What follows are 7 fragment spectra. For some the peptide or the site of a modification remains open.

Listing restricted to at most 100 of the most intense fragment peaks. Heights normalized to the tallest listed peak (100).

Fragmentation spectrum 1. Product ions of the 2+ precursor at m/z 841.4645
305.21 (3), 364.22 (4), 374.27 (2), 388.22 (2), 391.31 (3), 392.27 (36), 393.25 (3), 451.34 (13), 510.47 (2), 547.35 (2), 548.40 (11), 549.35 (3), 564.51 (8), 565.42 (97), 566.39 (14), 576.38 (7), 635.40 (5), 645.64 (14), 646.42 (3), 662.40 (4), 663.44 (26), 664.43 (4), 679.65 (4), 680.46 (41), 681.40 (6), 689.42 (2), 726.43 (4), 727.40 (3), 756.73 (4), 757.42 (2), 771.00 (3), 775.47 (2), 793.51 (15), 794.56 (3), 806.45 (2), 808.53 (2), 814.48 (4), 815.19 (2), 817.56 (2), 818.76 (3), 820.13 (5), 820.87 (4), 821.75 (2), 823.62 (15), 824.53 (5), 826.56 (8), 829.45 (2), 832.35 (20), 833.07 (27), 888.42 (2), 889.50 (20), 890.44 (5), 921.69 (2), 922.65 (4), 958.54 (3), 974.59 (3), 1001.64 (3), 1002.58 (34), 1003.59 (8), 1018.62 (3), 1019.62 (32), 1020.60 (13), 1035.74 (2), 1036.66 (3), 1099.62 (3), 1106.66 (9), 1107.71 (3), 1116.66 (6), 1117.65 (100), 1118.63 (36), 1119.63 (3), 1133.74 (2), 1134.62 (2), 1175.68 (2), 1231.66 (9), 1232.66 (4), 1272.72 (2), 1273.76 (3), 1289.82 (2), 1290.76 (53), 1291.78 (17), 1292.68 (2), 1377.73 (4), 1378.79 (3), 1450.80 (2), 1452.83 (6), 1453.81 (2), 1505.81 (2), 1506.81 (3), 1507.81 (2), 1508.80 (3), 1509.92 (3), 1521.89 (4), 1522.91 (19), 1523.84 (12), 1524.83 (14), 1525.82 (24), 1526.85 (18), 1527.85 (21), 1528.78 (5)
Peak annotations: 364.22: a1, 392.27: b1, 393.25: b1 isotope, 451.34: y1, 547.35: y2-H2O, 548.40: a3 or y2-NH3, 565.42: y2, 566.39: y2 isotope, 576.38: b3, 635.40: a4, 662.40: y3-H2O, 663.44: b4, 664.43: b4 isotope, 680.46: y3, 681.40: y3 isotope, 775.47: y4-H2O, 793.51: y4, 794.56: y4 isotope, 832.35: p-H2O 2+, 889.50: b6, 890.44: b6 isotope, 922.65: y5, 974.59: a7, 1001.64: y6-H2O, 1002.58: b7, 1003.59: b7 isotope, 1019.62: y6, 1020.60: y6 isotope, 1099.62: b8-H2O, 1106.66: y7, 1107.71: y7 isotope, 1117.65: b8, 1118.63: b8 isotope, 1175.68: y8-H2O, 1231.66: b9, 1232.66: b9 isotope, 1272.72: y9-H2O, 1273.76: y9-NH3, 1290.76: y9, 1291.78: y9 isotope
Best candidate: (tmtpro)-SPSSPELN(deam)NK(tmtpro)
Estimated confidence: 95%

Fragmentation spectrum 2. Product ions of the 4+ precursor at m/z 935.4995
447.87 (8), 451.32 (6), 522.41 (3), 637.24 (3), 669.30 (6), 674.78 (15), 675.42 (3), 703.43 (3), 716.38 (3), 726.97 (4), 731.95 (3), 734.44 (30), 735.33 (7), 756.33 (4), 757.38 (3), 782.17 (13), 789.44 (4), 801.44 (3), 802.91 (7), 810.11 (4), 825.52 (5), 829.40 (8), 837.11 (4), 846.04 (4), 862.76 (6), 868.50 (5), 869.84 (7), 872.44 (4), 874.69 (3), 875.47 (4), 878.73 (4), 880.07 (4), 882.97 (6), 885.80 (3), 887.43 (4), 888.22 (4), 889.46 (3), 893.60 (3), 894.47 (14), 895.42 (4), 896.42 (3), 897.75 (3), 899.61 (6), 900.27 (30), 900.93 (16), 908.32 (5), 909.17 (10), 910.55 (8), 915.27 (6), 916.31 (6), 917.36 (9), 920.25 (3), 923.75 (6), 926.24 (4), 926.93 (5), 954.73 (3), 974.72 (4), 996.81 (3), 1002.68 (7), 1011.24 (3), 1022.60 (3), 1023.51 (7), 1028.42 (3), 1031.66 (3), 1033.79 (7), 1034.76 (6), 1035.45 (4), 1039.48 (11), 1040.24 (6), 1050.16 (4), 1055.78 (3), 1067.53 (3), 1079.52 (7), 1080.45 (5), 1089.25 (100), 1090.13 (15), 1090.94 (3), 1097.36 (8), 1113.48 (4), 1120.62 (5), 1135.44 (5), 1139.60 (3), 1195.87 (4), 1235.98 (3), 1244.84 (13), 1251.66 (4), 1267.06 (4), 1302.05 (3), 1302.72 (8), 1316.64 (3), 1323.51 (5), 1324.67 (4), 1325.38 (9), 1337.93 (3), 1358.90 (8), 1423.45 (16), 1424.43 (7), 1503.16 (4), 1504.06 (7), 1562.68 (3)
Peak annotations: 447.87: y5 2+, 451.32: y1, 522.41: y2, 637.24: y3, 674.78: b7 2+, 734.44: y4, 735.33: y4 isotope, 782.17: y11 2+, 894.47: y5, 895.42: y5 isotope, 1023.51: y6, 1039.48: b14 2+, 1089.25: b15 2+ or y24 3+, 1244.84: b18 2+, 1251.66: y8, 1423.45: b21 2+, 1562.68: y11
Best candidate: (tmtpro)-GP(ox)QVDVK(tmtpro)GPFVEAEVPDVDLEC(cam)PDAK(tmtpro)
Estimated confidence: 55%
Could also be: (tmtpro)-GPQVDVK(tmtpro)GP(ox)FVEAEVPDVDLEC(cam)PDAK(tmtpro), probability 10%; something unlisted, probability 35%

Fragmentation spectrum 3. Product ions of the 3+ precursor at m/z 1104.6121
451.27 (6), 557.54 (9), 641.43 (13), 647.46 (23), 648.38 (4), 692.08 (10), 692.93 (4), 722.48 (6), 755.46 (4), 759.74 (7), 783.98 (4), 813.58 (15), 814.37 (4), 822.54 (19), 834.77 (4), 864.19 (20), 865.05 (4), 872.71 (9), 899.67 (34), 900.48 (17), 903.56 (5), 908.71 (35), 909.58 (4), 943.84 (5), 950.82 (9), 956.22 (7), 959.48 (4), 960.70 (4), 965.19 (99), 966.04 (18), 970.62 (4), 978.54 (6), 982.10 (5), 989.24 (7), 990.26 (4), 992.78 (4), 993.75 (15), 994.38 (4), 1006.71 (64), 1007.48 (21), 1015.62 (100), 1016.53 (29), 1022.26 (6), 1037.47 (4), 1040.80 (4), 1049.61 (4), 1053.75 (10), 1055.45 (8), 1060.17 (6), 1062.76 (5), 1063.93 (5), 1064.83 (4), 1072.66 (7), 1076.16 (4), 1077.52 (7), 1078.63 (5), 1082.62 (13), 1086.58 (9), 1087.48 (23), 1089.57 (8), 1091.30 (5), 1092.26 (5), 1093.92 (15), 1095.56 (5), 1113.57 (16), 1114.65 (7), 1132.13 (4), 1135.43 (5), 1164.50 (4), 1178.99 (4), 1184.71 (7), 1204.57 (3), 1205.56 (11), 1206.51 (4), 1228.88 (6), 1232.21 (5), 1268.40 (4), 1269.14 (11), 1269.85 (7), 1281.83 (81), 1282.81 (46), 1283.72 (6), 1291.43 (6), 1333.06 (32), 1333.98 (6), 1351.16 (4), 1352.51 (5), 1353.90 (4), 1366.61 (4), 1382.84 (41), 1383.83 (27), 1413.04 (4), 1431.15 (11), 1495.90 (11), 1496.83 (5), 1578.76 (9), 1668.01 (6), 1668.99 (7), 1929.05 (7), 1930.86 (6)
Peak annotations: 451.27: y1, 557.54: y7 2+, 641.43: y9 2+, 647.46: y3, 648.38: y3 isotope, 692.08: y10 2+, 722.48: b12 2+, 783.98: y12 2+, 813.58: b14-H2O 2+, 822.54: b14 2+, 834.77: y13 2+, 864.19: b15-H2O 2+, 872.71: b15 2+ or b6, 899.67: b16-H2O 2+, 903.56: y5, 908.71: b16 2+, 959.48: b7, 965.19: b17 2+, 1006.71: b18-H2O 2+, 1015.62: b18 2+, 1087.48: b8, 1113.57: y7, 1114.65: y7 isotope, 1204.57: b22 2+, 1269.14: b23 2+, 1281.83: y9, 1282.81: y9 isotope, 1333.06: b24 2+, 1382.84: y10, 1383.83: y10 isotope, 1431.15: b26 2+, 1495.90: y11, 1496.83: y11 isotope, 1668.01: y13, 1668.99: y13 isotope, 1929.05: b17
Best candidate: (tmtpro)-ASHSANSQPSATTVTAITPAPIQQPVK(tmtpro) selected as M+1
Estimated confidence: 98%

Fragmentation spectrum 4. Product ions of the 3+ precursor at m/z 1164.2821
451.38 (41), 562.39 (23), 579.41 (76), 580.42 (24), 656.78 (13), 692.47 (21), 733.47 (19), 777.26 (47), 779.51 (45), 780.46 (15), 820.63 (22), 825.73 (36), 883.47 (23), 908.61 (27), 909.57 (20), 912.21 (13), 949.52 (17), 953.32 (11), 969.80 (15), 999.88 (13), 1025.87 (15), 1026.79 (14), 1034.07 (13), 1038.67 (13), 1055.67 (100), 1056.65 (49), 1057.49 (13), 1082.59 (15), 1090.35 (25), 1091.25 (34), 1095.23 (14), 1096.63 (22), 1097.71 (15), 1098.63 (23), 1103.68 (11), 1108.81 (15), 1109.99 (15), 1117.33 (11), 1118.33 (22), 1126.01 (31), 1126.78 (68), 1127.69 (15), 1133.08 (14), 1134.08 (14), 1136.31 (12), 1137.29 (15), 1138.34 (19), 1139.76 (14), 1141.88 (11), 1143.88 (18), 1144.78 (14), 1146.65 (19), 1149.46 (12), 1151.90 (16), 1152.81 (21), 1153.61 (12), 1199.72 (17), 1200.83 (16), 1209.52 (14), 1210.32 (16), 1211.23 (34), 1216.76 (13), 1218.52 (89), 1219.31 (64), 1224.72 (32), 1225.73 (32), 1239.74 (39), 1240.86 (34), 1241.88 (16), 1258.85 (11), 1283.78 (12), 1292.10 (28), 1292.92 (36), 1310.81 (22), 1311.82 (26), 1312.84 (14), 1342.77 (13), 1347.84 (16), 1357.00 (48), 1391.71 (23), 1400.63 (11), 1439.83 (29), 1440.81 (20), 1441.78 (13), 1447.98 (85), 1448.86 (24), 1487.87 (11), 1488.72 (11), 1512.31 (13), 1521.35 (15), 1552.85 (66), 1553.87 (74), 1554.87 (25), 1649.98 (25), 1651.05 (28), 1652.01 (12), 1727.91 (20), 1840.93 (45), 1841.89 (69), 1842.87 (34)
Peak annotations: 451.38: y1, 562.39: y2-NH3, 579.41: y2, 580.42: y2 isotope, 692.47: y3, 733.47: b4, 777.26: y11 2+ or b11 2+, 779.51: y4, 780.46: y4 isotope, 820.63: b5 or b12 2+, 825.73: y12 2+, 883.47: y13 2+, 908.61: y5, 909.57: y5 isotope, 949.52: b6, 1055.67: y6, 1056.65: y6 isotope, 1091.25: b17 2+, 1096.63: b7, 1097.71: b7 isotope, 1126.78: b18 2+, 1218.52: b20 2+, 1224.72: b8, 1239.74: y8, 1240.86: y8 isotope, 1292.10: b21 2+, 1310.81: y9, 1311.82: b9, 1312.84: b9 isotope, 1347.84: b22-H2O 2+, 1357.00: b22 2+, 1439.83: b10, 1440.81: b10 isotope, 1447.98: b24-H2O 2+, 1552.85: b11 or y11, 1649.98: y12, 1651.05: y12 isotope, 1841.89: b14, 1842.87: b14 isotope
Best candidate: (tmtpro)-SPLMSEFQSQISSN(deam)PELAAIFESIQK(tmtpro)
Estimated confidence: 35%
Could also be: (tmtpro)-SPLMSEFQSQ(deam)ISSNPELAAIFESIQK(tmtpro), probability 30%; (tmtpro)-SPLMSEFQ(deam)SQISSNPELAAIFESIQK(tmtpro), probability 20%; something unlisted, probability 15%

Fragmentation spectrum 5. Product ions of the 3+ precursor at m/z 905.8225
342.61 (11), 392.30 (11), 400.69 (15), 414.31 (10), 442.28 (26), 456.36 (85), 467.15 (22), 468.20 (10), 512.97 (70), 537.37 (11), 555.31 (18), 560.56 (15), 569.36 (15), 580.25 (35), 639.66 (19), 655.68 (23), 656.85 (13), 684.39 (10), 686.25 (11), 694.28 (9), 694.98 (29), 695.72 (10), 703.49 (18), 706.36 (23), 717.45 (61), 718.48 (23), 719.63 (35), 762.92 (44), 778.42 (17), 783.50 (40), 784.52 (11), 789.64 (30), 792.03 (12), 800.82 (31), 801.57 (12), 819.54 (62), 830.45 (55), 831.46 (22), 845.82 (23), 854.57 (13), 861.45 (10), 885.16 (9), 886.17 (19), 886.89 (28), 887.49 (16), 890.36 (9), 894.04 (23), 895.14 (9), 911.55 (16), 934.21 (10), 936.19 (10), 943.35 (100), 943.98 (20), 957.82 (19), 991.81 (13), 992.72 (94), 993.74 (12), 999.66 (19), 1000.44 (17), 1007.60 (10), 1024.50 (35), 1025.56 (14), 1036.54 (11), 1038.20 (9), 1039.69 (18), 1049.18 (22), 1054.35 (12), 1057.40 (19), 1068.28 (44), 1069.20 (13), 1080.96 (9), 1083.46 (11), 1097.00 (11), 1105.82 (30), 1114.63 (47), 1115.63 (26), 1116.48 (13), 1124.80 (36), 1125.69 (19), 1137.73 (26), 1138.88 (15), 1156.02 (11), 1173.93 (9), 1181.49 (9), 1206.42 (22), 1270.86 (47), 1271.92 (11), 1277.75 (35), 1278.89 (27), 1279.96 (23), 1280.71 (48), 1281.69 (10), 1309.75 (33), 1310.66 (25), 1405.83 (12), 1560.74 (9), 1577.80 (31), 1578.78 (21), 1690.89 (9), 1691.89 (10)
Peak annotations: 392.30: b4 2+, 414.31: a1, 442.28: b1, 456.36: b5 2+, 467.15: y3, 512.97: b6 2+, 537.37: b2-H2O, 555.31: b2, 569.36: b7 2+, 580.25: y4, 639.66: y10 2+, 655.68: b9 2+, 684.39: b3, 703.49: y11 2+, 717.45: y5, 718.48: y5 isotope, 719.63: b10 2+, 783.50: b4, 784.52: b4 isotope, 789.64: y13 2+, 792.03: b11-H2O 2+, 800.82: b11 2+, 830.45: y6, 831.46: y6 isotope, 911.55: b5, 934.21: b14-H2O 2+, 943.35: b14 2+, 999.66: b15 2+, 1024.50: b6, 1025.56: b6 isotope, 1068.28: b16 2+, 1114.63: y9, 1115.63: y9 isotope, 1124.80: b17 2+, 1137.73: b7, 1138.88: b7 isotope, 1206.42: b18 2+, 1270.86: b19 2+, 1277.75: y10, 1278.89: y10 isotope, 1309.75: b9, 1310.66: b9 isotope, 1405.83: y11, 1560.74: y13-NH3, 1577.80: y13, 1578.78: y13 isotope, 1690.89: y14, 1691.89: y14 isotope
Best candidate: (tmtpro)-HIEVQILGDQYGNILHLYER selected as M+1
Estimated confidence: 90%

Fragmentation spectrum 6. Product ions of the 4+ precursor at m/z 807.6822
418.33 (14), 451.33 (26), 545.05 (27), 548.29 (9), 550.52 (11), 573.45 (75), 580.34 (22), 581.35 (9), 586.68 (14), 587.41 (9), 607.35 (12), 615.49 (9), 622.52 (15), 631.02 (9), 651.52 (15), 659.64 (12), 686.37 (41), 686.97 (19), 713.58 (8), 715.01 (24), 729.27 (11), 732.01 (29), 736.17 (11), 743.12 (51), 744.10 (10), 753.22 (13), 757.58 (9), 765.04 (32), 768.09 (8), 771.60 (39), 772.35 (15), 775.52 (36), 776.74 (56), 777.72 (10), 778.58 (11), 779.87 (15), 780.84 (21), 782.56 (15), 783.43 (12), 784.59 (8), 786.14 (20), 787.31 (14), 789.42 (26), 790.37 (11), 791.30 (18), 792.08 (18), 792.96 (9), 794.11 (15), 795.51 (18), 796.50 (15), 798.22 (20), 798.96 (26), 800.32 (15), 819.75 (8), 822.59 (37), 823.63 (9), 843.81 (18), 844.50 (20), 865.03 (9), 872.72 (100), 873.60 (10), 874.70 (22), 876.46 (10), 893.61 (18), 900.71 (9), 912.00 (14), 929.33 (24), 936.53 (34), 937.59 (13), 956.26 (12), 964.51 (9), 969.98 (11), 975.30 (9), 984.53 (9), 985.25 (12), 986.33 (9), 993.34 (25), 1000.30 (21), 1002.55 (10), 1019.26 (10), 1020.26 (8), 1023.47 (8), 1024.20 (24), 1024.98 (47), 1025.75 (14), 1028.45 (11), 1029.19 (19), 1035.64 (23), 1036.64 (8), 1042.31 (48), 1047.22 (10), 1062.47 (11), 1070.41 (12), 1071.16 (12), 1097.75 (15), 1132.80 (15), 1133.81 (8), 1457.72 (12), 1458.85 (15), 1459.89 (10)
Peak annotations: 451.33: y1, 550.52: y2, 573.45: y7 2+, 622.52: b3 or b10 2+, 686.37: y16 3+ or b11 2+, 743.12: b12 2+, 765.04: y18 3+, 789.42: b6-H2O, 790.37: b6-H2O isotope, 819.75: y4, 872.72: y13 2+, 876.46: y5, 929.33: y14 2+, 936.53: b7, 937.59: b7 isotope, 956.26: b16 2+, 993.34: y15 2+, 1035.64: b8, 1036.64: b8 isotope, 1042.31: b18 2+
Best candidate: (tmtpro)-MEGGGAEVHAQLPSLEGDLRGPD(cam)VK(tmtpro)
Estimated confidence: 60%
Could also be: (tmtpro)-MEGGGAEVHAQLPSLEGD(cam)LRGPDVK(tmtpro), probability 5%; something unlisted, probability 35%

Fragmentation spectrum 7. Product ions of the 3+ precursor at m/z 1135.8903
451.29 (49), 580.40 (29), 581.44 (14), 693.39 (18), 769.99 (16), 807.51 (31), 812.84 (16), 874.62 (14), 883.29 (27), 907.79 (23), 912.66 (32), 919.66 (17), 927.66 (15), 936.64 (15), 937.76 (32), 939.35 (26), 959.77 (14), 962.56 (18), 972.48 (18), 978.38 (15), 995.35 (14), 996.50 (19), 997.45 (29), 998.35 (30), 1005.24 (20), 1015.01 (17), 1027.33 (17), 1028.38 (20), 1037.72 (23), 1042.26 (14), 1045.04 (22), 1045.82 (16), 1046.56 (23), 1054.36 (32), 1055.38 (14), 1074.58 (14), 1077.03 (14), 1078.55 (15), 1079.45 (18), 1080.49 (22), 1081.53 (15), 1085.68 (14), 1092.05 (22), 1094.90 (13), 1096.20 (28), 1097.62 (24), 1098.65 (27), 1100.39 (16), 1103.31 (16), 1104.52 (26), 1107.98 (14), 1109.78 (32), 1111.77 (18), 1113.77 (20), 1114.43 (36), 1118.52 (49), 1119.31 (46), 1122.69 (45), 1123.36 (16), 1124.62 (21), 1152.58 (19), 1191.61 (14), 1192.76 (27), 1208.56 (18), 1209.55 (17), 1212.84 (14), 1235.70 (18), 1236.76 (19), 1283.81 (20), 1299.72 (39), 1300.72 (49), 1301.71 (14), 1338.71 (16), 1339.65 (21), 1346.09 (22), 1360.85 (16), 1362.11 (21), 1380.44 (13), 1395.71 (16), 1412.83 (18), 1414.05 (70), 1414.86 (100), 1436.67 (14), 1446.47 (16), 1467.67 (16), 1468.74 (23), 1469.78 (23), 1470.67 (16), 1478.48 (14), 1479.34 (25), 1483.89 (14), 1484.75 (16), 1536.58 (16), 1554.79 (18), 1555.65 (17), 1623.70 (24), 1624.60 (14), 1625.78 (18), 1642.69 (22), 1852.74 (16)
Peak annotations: 451.29: y1, 580.40: y2, 581.44: y2 isotope, 693.39: y3, 807.51: y4, 883.29: y13 2+, 936.64: y5, 995.35: b6, 997.45: b16 2+, 1005.24: b17-H3PO4 2+, 1037.72: y6, 1045.04: b17-H2O 2+, 1054.36: b17 2+, 1078.55: b18-H3PO4 2+ or b7-H2O, 1103.31: p-H3PO4 3+, 1118.52: b18-H2O 2+, 1152.58: y7, 1235.70: b20 2+, 1299.72: y8, 1338.71: b9, 1395.71: y9-NH3, 1412.83: y9, 1414.05: b23 2+, 1467.67: b10, 1478.48: b24 2+, 1483.89: y10, 1554.79: y11 or b11, 1623.70: b12-H2O, 1624.60: b12-H2O isotope
Best candidate: (tmtpro)-SSS(ph)FSDTLEESSPIAAIFDTENLEK(tmtpro)
Estimated confidence: 30%
Could also be: (tmtpro)-SS(ph)SFSDTLEESSPIAAIFDTENLEK(tmtpro), probability 25%; (tmtpro)-S(ph)SSFSDTLEESSPIAAIFDTENLEK(tmtpro), probability 20%; (tmtpro)-SSSFS(ph)DTLEESSPIAAIFDTENLEK(tmtpro), probability 15%

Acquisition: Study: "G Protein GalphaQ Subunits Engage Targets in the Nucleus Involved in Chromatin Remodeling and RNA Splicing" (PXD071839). The sample comes from Homo sapiens. Cleavage enzyme: trypsin. How were the spectra acquired? On Orbitrap Fusion, using CID. Fragment tolerance: 0.5 m/z.